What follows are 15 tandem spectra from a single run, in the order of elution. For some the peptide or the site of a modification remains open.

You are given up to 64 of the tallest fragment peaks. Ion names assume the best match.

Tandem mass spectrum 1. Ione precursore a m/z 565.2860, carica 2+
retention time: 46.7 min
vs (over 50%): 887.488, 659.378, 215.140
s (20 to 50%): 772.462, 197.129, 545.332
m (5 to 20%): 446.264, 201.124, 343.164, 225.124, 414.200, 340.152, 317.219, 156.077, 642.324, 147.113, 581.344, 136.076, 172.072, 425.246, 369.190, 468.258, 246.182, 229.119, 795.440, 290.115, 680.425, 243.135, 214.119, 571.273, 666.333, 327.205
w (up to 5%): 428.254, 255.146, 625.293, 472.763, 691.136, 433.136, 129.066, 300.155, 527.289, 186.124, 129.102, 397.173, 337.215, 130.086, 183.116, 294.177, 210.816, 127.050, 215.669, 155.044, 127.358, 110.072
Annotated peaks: y1 (156.077), y2 (255.146), y3 (369.190), y4 (468.258), y5 (581.344), y7 (795.440), b2 (172.072), b2-NH3 (155.044), b4-NH3 (433.136), immonium H (110.072), immonium Y (136.076)
Likeliest peptide: GNYDVLVNVH 90%
Neutral mass: 1128.557 Da

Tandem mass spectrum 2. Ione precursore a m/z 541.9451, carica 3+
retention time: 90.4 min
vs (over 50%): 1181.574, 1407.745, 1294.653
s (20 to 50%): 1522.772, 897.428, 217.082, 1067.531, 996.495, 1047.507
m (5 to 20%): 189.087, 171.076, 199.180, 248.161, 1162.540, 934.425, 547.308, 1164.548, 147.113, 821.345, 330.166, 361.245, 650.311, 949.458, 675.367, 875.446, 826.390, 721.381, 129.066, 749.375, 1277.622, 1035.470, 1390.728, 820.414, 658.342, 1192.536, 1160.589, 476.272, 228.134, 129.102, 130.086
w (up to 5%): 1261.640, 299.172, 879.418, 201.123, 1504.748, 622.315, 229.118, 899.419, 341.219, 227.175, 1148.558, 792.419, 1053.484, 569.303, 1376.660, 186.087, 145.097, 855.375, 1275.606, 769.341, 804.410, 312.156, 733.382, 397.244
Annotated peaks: -
Likeliest peptide: not identified
Neutral mass: 1622.813 Da

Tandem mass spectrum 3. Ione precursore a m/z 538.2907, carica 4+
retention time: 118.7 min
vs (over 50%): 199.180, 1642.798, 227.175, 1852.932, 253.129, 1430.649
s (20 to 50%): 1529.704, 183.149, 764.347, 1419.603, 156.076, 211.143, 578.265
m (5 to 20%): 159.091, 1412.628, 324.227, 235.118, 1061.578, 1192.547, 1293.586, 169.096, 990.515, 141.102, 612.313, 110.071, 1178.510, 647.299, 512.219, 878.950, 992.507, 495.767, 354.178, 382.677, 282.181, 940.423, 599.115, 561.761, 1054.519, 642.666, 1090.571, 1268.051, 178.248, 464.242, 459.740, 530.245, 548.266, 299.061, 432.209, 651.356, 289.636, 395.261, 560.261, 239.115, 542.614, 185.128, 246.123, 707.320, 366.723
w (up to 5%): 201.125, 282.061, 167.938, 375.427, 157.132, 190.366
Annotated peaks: y1 (156.076), y2 (253.129), y3 (354.178), y4^2 (246.123), y5 (578.265), y5^2 (289.636), y6 (764.347), y6^2 (382.677), y7^2 (432.209), y10 (1192.547), y11 (1293.586), y11^2 (647.299), y12 (1430.649), y13 (1529.704), y14 (1642.798), y14^3 (548.266), y16 (1852.932), b2 (227.175), b4 (395.261), y2-H2O (235.118), y5-H2O (560.261), y12-H2O (1412.628), a2 (199.180), int AP-CO (141.102), int LA-CO (157.132), int AP (169.096), int PI-CO (183.149), int LA (185.128), int PI (211.143), int HT (239.115), int LAP (282.181), int PIL (324.227), immonium H (110.071), immonium W (159.091)
Likeliest peptide: LLAPILVHTAEEVWSHTPH 99%
Neutral mass: 2149.134 Da

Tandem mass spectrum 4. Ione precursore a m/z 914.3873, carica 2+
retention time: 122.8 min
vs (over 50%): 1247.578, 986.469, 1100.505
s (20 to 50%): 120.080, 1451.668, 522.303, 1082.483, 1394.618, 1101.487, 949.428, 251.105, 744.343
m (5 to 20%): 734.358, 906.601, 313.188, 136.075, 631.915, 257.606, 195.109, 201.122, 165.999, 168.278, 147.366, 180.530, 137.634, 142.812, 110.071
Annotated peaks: y4 (522.303), y8 (986.469), y9 (1100.505), y10 (1247.578), y11 (1394.618), y12 (1451.668), y9-H2O (1082.483), int SI (201.122), immonium F (120.080)
Likeliest peptide: M[Oxidation]NN[Deamidated]GFFNSDFDSIFR 75% / M[Oxidation]N[Deamidated]NGFFNSDFDSIFR 10%
Neutral mass: 1826.760 Da

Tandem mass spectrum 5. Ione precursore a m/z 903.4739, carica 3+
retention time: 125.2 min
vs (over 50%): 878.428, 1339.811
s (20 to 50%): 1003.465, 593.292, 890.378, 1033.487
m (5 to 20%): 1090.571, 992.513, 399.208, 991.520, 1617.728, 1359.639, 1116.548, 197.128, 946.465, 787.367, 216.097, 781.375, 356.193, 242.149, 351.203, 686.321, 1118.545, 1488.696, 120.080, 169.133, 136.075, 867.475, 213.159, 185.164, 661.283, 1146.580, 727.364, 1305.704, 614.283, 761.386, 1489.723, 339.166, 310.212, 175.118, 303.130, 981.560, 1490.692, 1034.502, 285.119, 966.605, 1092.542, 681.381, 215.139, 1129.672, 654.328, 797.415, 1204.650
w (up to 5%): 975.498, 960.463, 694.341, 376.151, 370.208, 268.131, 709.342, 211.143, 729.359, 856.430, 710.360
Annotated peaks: y5 (593.292), y6 (694.341), y7 (781.375), y8 (878.428), y9 (991.520), y10 (1090.571), b2 (216.097), b3 (303.130), y6-NH3^2 (339.166), b3-H2O (285.119), b6-H2O (614.283), b7-H2O (727.364), b9-NH3 (946.465), b10-NH3 (1033.487), int VIP (310.212), int PYD (376.151), int PSTPYD (661.283), immonium F (120.080), immonium Y (136.075)
Likeliest peptide: SQSIESIFASSPGLTIVIPSTPYDAK 90%
Neutral mass: 2707.400 Da

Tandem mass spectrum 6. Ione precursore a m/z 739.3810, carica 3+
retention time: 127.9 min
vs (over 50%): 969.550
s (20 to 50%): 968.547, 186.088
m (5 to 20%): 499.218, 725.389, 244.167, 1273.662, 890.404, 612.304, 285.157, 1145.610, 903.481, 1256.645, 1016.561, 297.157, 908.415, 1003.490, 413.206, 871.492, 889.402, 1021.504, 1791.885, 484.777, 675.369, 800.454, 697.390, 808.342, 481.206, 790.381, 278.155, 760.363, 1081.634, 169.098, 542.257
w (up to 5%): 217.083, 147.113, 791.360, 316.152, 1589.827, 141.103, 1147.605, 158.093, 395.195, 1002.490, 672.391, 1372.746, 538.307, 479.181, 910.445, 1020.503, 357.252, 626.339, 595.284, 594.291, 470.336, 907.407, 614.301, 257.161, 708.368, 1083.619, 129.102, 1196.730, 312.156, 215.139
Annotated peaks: y1 (147.113), y2 (278.155), y4 (538.307), y5 (675.369), y6 (790.381), y7 (903.481), y8 (1016.561), y9 (1145.610), y10 (1273.662), y11 (1372.746), b2 (186.088), b3 (285.157), y1-H2O (129.102), y10-NH3 (1256.645), a2 (158.093), a3 (257.161), int SEV (316.152)
Likeliest peptide: [Carbamidomethyl]-AGVITESEVQEIIDHFIMK 70%
Neutral mass: 2215.121 Da

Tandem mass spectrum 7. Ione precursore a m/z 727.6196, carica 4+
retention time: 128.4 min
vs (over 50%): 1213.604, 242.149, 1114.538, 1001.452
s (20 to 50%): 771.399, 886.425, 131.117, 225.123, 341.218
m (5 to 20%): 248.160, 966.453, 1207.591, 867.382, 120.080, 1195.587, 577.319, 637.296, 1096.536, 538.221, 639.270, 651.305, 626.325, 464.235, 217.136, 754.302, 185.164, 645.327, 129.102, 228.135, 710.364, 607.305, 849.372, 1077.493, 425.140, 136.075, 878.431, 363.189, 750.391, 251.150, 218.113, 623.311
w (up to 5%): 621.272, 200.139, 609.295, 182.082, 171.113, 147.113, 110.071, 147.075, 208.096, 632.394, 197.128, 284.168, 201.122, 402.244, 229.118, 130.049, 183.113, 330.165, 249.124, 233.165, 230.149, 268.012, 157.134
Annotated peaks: y1 (147.113), y2 (248.160), y3 (363.189), y19^2 (1114.538), b2 (228.135), b3 (341.218), y1-H2O (129.102), y2-H2O (230.149), b21-NH3^2 (1207.591), a2 (200.139), int IDT (330.165), immonium Y (136.075)
Likeliest peptide: VQLQLPDNEVAQISDYYPRNSIDTK with an M+1 precursor 55% / VQLQLPDNEVAQISDYYPRN[Deamidated]SIDTK 5%
The extra dalton could be deamidation or an isotope peak.
Neutral mass: 2906.449 Da (M+1 peak)

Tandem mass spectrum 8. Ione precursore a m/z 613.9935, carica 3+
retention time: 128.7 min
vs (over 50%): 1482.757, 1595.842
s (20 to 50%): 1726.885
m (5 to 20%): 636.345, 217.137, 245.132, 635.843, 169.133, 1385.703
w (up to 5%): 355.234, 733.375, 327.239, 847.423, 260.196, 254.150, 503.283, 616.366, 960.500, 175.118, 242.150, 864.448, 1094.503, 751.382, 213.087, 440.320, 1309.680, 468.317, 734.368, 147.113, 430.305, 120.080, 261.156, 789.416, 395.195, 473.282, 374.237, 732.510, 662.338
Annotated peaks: y1 (175.118), y4 (473.282), y5 (636.345), y12 (1385.703), y13 (1482.757), y14 (1595.842), y15 (1726.885), b2 (245.132), y7-NH3 (847.423), y14-H2O^2 (789.416), a2 (217.137)
Likeliest peptide: IMLPDVTIALDYALNR, carrying a sodium ion in place of a proton (+21.982 Da) at an undetermined site 90%
Neutral mass: 1838.959 Da

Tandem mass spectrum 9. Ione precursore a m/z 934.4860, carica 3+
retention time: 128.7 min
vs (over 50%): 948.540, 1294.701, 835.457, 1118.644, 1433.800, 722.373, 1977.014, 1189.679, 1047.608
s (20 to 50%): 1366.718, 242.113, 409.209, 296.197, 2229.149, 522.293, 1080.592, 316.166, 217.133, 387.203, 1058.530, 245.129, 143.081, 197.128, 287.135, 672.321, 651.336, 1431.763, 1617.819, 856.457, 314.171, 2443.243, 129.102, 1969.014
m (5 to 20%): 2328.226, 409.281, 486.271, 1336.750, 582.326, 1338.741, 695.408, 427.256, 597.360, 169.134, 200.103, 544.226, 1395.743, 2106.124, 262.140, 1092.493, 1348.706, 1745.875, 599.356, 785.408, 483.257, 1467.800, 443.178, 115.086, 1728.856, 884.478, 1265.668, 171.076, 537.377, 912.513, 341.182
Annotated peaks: y6 (856.457), y10 (1294.701), y11 (1431.763), y13 (1617.819), y14 (1745.875), y17^2 (1058.530), y18 (2229.149), y19 (2328.226), y20 (2443.243), y14-NH3 (1728.856), y16-H2O (1969.014), y23-H2O^2 (1348.706), b2-H2O (171.076), b3-H2O (242.113), b4-H2O (341.182), int VDV (314.171), int VDVL (427.256)
Likeliest peptide: STAVDVLEQLQGEHPIIDYILEYR 90%
Neutral mass: 2800.436 Da

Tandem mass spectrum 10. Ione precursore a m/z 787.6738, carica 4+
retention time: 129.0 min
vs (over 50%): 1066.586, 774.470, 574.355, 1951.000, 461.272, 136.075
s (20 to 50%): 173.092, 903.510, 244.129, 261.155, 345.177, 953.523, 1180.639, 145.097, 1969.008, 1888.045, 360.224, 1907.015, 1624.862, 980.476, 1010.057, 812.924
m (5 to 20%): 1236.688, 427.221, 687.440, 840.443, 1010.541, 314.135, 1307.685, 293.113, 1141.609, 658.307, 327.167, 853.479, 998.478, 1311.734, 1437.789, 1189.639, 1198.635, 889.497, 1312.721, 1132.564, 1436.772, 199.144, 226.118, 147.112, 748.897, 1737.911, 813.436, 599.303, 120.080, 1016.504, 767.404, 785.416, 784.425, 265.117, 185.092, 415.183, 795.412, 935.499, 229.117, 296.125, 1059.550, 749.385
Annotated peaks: y1 (147.112), y2 (261.155), y3 (360.224), y4 (461.272), y5 (574.355), y6 (687.440), y7 (774.470), y8 (903.510), y9 (1066.586), y11 (1236.688), y13 (1436.772), y15^2 (853.479), y17^2 (953.523), y18^2 (1010.057), b2 (173.092), b3 (244.129), b4 (345.177), b7 (658.307), b11 (1016.504), b20 (1969.008), y22-NH3^2 (1180.639), b3-H2O (226.118), b4-H2O (327.167), b11-H2O (998.478), b20-H2O (1951.000), a2 (145.097), int PS (185.092), int YE-CO (265.117), int YE (293.113), int PSE-H2O (296.125), int PSE (314.135), int TPSE (415.183), int PSEI (427.221), immonium Y (136.075)
Likeliest peptide: TAATPSEIGSTLIEAAK[Butyryl]EAGIYESLLTVNK 85%
Neutral mass: 3146.666 Da

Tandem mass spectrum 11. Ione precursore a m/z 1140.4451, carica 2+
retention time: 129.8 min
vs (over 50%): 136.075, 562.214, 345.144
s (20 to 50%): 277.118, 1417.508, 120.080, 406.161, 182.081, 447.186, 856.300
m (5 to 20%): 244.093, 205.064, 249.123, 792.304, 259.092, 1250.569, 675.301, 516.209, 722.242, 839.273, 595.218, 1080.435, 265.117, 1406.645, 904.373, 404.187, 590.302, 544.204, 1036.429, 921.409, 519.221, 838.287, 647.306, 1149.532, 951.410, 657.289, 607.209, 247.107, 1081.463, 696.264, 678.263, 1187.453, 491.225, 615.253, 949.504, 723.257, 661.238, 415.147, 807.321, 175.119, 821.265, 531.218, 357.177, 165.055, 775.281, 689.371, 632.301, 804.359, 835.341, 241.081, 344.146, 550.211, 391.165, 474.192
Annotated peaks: y1 (182.081), y2 (345.144), y3 (474.192), b2 (205.064), b5 (595.218), b6 (696.264), b7 (856.300), b10 (1187.453), b12 (1417.508), b5-CH4SO (531.218), b6-H2O (678.263), b7-H2O (838.287), b7-NH3 (839.273), int DDI (344.146), int FEE (406.161), int PSFD (447.186), int PSFDD (562.214), int PSFDDI (675.301), immonium F (120.080), immonium Y (136.075)
Likeliest peptide: GM[Oxidation]FNETC[Carbamidomethyl]PSFDDIFEEYY 99%
Neutral mass: 2278.876 Da

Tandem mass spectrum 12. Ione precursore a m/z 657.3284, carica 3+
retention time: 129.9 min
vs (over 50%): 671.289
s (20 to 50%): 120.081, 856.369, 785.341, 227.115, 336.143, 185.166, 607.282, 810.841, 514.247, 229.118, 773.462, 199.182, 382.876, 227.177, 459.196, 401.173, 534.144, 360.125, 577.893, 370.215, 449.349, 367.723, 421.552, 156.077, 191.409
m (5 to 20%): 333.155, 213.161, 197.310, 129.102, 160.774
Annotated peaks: y1 (156.077), y4 (459.196), y6 (671.289), y6^2 (336.143), y8 (856.369), b4 (401.173), b5 (514.247), y6-CH4SO (607.282), int NFA (333.155), int PDM[Oxidation] (360.125), immonium F (120.081)
Likeliest peptide: GDLDLIILNFANPDM[Oxidation]VGH 90%
Neutral mass: 1968.963 Da

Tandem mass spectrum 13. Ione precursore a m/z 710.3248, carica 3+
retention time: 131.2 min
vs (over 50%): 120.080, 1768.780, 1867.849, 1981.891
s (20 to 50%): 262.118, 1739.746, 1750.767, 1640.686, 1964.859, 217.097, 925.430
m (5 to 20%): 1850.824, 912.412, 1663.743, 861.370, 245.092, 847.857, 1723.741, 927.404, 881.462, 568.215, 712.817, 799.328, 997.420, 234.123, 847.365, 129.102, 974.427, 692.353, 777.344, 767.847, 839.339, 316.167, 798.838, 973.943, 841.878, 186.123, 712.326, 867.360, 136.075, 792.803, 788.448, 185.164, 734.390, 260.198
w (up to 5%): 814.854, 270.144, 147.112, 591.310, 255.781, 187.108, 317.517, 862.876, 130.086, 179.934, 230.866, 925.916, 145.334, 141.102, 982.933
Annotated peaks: y1 (147.112), y2 (260.198), y6 (734.390), y7 (881.462), y11^2 (712.326), y14 (1768.780), y15 (1867.849), y16 (1981.891), b2 (262.118), y1-H2O (129.102), y1-NH3 (130.086), y12-H2O^2 (767.847), y13-H2O (1663.743), y14-H2O (1750.767), y15-NH3 (1850.824), y15-H2O^2 (925.430), y15-NH3^2 (925.916), y16-NH3^2 (982.933), b2-NH3 (245.092), b16-H2O (1964.859), a2 (234.123), int VS (187.108), immonium F (120.080), immonium Y (136.075)
Likeliest peptide: FNVSEEVYEIFQNTMLK, carrying a calcium ion in place of two protons (+37.947 Da) at an undetermined site 90%
Neutral mass: 2127.953 Da

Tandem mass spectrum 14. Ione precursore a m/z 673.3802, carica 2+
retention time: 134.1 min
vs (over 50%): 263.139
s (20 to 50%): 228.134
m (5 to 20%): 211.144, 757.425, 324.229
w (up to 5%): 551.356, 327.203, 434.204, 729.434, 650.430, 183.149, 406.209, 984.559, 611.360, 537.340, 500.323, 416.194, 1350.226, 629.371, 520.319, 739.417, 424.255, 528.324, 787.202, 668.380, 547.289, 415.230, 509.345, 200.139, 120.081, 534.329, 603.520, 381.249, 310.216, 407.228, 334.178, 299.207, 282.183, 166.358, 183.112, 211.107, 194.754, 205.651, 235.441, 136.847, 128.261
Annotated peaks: y2 (263.139), y3 (334.178), b2 (228.134), b3 (327.203), b4 (424.255), b5 (537.340), b6 (650.430), b2-NH3 (211.107), b4-NH3 (407.228), b5-NH3 (520.319), a2 (200.139), a3 (299.207), a5 (509.345), int PL-CO (183.149), int PL (211.144), int VPL (310.216), int PLI (324.229), int PLIG (381.249), immonium F (120.081)
Likeliest peptide: LNVPLIGFTGAPF 99%
Neutral mass: 1344.746 Da

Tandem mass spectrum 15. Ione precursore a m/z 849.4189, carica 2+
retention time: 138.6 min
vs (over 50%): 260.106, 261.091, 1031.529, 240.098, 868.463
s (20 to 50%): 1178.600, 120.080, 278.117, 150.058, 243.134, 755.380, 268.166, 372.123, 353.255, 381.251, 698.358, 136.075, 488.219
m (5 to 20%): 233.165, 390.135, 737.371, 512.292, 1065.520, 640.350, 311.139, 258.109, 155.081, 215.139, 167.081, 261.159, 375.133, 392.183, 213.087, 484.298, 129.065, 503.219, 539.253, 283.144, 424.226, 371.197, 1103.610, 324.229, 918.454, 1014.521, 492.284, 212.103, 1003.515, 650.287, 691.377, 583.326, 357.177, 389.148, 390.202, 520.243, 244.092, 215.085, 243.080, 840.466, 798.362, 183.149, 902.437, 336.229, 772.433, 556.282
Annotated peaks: y1 (150.058), y2 (278.117), y4 (520.243), b2 (155.081), b3 (268.166), b4 (381.251), b5 (512.292), b6 (640.350), b7 (755.380), b8 (868.463), b9 (1031.529), b10 (1178.600), y2-H2O (260.106), y2-NH3 (261.091), y3-H2O (389.148), y3-NH3 (390.135), y4-NH3 (503.219), y5-NH3 (650.287), b7-H2O (737.371), a4 (353.255), a5 (484.298), a8 (840.466), int LE-CO (215.139), int FL-CO (233.165), int EQ-H2O (240.098), int LE (243.134), int QD (244.092), int EQ (258.109), int FL (261.159), int YF-CO (283.144), int YF (311.139), int PLL (324.229), int QDI (357.177), int LEQ (371.197), int MQD (375.133), int FLE (390.202), int DIY (392.183), int IYF (424.226), int LMQD (488.219), int DIYF (539.253), int PLLMQ (583.326), int PLLMQD (698.358), immonium F (120.080), immonium Y (136.075)
Likeliest peptide: GPLLMQDIYFLEQM 99%
Neutral mass: 1696.823 Da

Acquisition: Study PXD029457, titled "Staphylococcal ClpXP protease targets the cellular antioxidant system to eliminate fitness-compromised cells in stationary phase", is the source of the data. The sample was sourced from Staphylococcus aureus. Digestion protease: trypsin. Spectrometer: Orbitrap Fusion Lumos.